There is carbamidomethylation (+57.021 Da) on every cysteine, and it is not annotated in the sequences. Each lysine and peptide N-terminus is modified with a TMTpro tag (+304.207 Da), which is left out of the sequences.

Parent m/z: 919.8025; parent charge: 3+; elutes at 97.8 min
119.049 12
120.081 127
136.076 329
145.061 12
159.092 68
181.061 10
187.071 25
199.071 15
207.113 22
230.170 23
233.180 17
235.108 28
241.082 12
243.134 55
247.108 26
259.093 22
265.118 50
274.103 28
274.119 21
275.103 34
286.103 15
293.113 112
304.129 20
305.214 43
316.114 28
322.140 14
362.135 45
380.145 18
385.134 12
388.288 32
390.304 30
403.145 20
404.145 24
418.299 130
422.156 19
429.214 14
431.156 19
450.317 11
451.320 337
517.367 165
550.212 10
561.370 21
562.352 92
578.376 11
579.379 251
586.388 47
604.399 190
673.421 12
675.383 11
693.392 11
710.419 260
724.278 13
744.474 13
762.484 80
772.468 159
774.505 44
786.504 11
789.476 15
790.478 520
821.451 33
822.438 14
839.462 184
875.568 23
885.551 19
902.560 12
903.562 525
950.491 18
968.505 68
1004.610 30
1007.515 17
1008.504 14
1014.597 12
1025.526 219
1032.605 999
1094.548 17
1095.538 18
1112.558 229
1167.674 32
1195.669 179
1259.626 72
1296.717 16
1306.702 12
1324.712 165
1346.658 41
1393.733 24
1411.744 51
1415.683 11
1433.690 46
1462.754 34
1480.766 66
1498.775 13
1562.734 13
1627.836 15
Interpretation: IVSWLEYESSFSGEEMQK - 99%
Formula: C112[13C]14H191N23[15N]4O39S; Calculated monoisotopic mass: 2756.3864 Da; Error: -0.3 ppm; Bond coverage: 17 of 17; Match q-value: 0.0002; Protein match: Peptidyl-prolyl cis-trans isomerase FKBP4 (Fkbp4, Q9QVC8); Taxon: Rattus norvegicus; Neutral mass: 2756.386 Da
Assigned peaks: F immonium 120.081, Y immonium 136.076, internal SG 145.061, W immonium 159.092, internal GE 187.071, internal SF-CO 207.113, internal SF 235.108, internal EE-H2O 241.082, internal LE 243.134, internal EE 259.093, internal EY-CO 265.118, internal SGE 274.103, internal SW 274.119, internal EY-H2O 275.103, internal EY 293.113, internal SSF-H2O 304.129, tag ion 305.214, internal GEE 316.114, internal SSF 322.140, internal YES-H2O 362.135, internal YES 380.145, a_1+ 390.304, internal SGEE 403.145, internal EYE-H2O 404.145, b_1+ 418.299, internal EYE 422.156, internal WLE 429.214, y_1+ 451.320, b_2+ 517.367, y_2-H2O+ 561.370, y_2-NH3+ 562.352, y_2+ 579.379, b_3-H2O+ 586.388, b_3+ 604.399, y_3-NH3+ 693.392, y_3+ 710.419, a_4+ 762.484, b_4-H2O+ 772.468, b_4+ 790.478, y_4-H2O+ 821.451, y_4-NH3+ 822.438, y_4+ 839.462, a_5+ 875.568, b_5-H2O+ 885.551, b_5+ 903.562, y_5-H2O+ 950.491, y_5+ 968.505, a_6+ 1004.610, y_6-H2O+ 1007.515, y_6-NH3+ 1008.504, b_6-H2O+ 1014.597, y_6+ 1025.526, b_6+ 1032.605, y_7-H2O+ 1094.548, y_7-NH3+ 1095.538, y_7+ 1112.558, a_7+ 1167.674, b_7+ 1195.669, y_8+ 1259.626, a_8+ 1296.717, b_8-H2O+ 1306.702, b_8+ 1324.712, y_9+ 1346.658, b_9-H2O+ 1393.733, b_9+ 1411.744, y_10-H2O+ 1415.683, y_10+ 1433.690, b_10-H2O+ 1480.766, b_10+ 1498.775, y_11+ 1562.734, b_11-H2O+ 1627.836

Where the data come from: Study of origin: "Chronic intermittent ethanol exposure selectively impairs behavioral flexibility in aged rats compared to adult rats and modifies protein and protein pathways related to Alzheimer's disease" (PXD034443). Source organism: Rattus norvegicus. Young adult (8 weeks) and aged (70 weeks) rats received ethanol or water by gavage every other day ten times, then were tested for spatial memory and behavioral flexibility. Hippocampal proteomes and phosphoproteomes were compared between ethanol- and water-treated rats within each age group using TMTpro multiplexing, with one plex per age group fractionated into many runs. Recorded for this sample: material: hippocampus; time: aged (70 weeks old at start); tmt mix: ethanol gavage and water gavage rats; fraction: 4. Digestion of the proteins employed trypsin. The measurements were made on Q Exactive HF.